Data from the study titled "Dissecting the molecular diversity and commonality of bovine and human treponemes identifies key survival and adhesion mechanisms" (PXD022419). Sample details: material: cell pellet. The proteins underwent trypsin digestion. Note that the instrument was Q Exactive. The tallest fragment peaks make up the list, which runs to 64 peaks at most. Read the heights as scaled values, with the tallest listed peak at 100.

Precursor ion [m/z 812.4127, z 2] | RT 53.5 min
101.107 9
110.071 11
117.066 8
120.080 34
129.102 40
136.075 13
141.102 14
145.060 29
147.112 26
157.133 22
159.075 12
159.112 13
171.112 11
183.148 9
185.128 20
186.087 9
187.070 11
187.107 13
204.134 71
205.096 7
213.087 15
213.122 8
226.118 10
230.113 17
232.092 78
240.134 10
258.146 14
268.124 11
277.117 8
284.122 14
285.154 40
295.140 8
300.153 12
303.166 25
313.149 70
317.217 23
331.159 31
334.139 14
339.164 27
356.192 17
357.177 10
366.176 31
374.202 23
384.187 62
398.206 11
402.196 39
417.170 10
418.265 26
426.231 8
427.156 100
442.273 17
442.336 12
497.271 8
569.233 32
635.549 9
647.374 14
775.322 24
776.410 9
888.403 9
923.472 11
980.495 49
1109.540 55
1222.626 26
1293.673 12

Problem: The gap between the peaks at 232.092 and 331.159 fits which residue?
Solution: The gap comes to 99.067. The residue that fits is valine (V), residue mass 99.068.

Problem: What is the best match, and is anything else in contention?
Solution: SGSVAIEGFETQTIGK
Posterior probability: 0.99

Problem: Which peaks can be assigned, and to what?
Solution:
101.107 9 Imm-K
110.071 11 unassigned
117.066 8 a2
120.080 34 Imm-F
129.102 40 y1-H2O
136.075 13 unassigned
141.102 14 unassigned
145.060 29 b2
147.112 26 y1
157.133 22 internal AI-CO
159.075 12 internal EG-CO
159.112 13 unassigned
171.112 11 internal VA
183.148 9 unassigned
185.128 20 internal AI
186.087 9 unassigned
187.070 11 internal EG
187.107 13 y2-NH3
204.134 71 y2
205.096 7 internal GF
213.087 15 unassigned
213.122 8 unassigned
226.118 10 unassigned
230.113 17 internal TQ
232.092 78 b3
240.134 10 internal SVA-H2O
258.146 14 internal SVA
268.124 11 unassigned
277.117 8 internal FE
284.122 14 unassigned
285.154 40 unassigned
295.140 8 unassigned
300.153 12 internal IEG
303.166 25 a4
313.149 70 b4-H2O
317.217 23 y3
331.159 31 b4
334.139 14 internal EGF
339.164 27 unassigned
356.192 17 unassigned
357.177 10 unassigned
366.176 31 unassigned
374.202 23 a5
384.187 62 b5-H2O
398.206 11 unassigned
402.196 39 b5
417.170 10 unassigned
418.265 26 y4
426.231 8 unassigned
427.156 100 unassigned
442.273 17 unassigned
442.336 12 unassigned
497.271 8 b6-H2O
569.233 32 unassigned
635.549 9 unassigned
647.374 14 y6
775.322 24 unassigned
776.410 9 y7
888.403 9 unassigned
923.472 11 y8
980.495 49 y9
1109.540 55 y10
1222.626 26 y11
1293.673 12 y12

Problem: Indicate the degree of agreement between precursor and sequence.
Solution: The calculated m/z is 812.4149, so the error is -2.7 ppm.